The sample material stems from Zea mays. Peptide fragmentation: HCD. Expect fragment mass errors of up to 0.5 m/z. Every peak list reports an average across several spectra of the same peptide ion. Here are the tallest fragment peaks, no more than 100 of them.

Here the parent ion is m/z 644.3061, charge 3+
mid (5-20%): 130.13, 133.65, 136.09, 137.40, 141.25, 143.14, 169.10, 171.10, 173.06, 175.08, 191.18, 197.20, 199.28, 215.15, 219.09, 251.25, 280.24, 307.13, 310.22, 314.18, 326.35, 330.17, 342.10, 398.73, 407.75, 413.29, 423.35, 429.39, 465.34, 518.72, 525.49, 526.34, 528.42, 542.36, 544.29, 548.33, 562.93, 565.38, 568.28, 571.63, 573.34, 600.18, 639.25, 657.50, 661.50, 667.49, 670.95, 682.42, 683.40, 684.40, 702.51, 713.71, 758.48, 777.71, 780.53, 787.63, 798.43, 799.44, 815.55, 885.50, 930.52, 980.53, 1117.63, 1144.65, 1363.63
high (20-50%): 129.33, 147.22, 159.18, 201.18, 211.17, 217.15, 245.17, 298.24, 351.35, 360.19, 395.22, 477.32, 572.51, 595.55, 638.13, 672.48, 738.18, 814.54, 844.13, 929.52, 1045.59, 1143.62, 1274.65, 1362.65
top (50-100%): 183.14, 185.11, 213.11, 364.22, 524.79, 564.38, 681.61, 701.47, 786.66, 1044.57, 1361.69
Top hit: FPDPISMVDDLHSIGC[Carbamidomethyl]K, 99%
PTMs: carbamidomethylation on C16
Intensity explained: 50%
Explained peaks: 147.22 [y_1+] | 217.15 [a_2+] | 245.17 [b_2+] | 307.13 [y_2+] | 351.35 [y_6++] | 360.19 [b_3+] | 364.22 [y_3+] | 407.75 [y_7++] | 465.34 [y_8++] | 477.32 [y_4+] | 524.79 [y_14+++] | 542.36 [a_5+] | 564.38 [y_5+] | 565.38 [y_5+ 13C] | 572.51 [y_10++] | 638.13 [y_11++] | 681.61 [y_12++] | 701.47 [y_6+] | 702.51 [y_6+ 13C] | 738.18 [y_13++] | 786.66 [y_14++] | 814.54 [y_7+] | 815.55 [y_7+ 13C] | 844.13 [y_15++] | 929.52 [y_8+] | 930.52 [y_8+ 13C] | 1044.57 [y_9+] | 1045.59 [y_9+ 13C] | 1117.63 [b_10+] | 1143.62 [y_10+] | 1144.65 [y_10+ 13C] | 1274.65 [y_11+] | 1361.69 [y_12+] | 1362.65 [y_12+ 13C]